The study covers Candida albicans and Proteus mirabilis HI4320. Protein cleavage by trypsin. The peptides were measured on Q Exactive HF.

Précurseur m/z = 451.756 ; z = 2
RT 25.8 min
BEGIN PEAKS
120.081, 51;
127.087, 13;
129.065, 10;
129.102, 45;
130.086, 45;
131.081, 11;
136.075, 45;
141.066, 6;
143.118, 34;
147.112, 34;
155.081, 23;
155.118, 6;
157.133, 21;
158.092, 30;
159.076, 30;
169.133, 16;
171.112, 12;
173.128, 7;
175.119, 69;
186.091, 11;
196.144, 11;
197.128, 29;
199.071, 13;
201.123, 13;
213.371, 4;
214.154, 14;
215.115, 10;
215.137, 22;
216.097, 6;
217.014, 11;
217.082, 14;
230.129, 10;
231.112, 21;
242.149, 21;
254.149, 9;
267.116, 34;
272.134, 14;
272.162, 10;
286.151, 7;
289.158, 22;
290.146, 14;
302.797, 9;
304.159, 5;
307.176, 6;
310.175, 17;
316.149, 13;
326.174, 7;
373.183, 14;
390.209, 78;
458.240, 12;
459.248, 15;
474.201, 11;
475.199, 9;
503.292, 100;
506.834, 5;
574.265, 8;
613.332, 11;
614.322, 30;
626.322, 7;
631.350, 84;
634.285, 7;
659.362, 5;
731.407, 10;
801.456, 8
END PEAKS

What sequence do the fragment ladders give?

With a charge of 2+, the precursor at m/z 451.756 amounts to 901.497 Da as a neutral molecule.

y ladder from the C-terminus, baseline water + proton = 19.018:
y1 175.119: +156.101 = R
y ion 289.158: +114.039 = possibly N, or G + G
y ion 390.209: +101.051 = T
y ion 503.292: +113.083 = L/I
y ion 631.350: +128.058 = Q
y ion 801.456: +170.106 = a gap that fits A + V, or G + L/I (order open)
The last y ion falls 101.05 short of MH+, which corresponds to T

b ladder from the N-terminus, baseline proton = 1.007:
b2 159.076: +158.069 = a gap that fits A + S, or G + T (order open)
b3 272.162: +113.086 = L/I

The complement of y 801.456 lies 57.02 from b 159.076: G

Sequence with mass gaps: TGLQLT<114.039>R. Each L may be isoleucine.

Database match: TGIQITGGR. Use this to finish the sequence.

GG accounts for the 114.039 gap (calc. 114.043).
The peptide's calculated mass is 901.498 Da.

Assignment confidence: 99%
What each peak is:
m/z 131.081: a2
m/z 141.066: b2-H2O
m/z 143.118: GI-CO internal
m/z 158.092: y1-NH3
m/z 159.076: b2
m/z 171.112: GI internal
m/z 175.119: y1
m/z 197.128: IT-H2O internal
m/z 214.154: IQ-CO internal
m/z 215.115: y2-NH3
m/z 215.137: IT internal
m/z 216.097: TGG internal
m/z 242.149: IQ internal
m/z 254.149: b3-H2O
m/z 272.134: y3-NH3
m/z 272.162: b3
m/z 289.158: y3
m/z 307.176: y6-H2O^2
m/z 373.183: y4-NH3
m/z 390.209: y4
m/z 503.292: y5
m/z 614.322: y6-NH3
m/z 631.350: y6
m/z 801.456: y8